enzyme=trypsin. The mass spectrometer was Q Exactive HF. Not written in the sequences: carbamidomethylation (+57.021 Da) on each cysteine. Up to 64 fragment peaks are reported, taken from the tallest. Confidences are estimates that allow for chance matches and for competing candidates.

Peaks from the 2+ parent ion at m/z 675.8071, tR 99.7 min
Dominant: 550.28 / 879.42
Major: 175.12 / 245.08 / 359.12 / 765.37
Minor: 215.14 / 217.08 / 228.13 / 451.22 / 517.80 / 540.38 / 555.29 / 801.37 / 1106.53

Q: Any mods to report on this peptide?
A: No.

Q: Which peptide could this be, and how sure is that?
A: DENINSQPFMR
Match probability: 0.99

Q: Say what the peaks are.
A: y1 175.12, a2 217.08, int(NI) 228.13, b2 245.08, b3 359.12, y4 550.28, y6 765.37, y7 879.42, y9 1106.53

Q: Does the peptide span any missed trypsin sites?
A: No site was missed.

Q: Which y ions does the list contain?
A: y1, y4, y6, y7 and y9.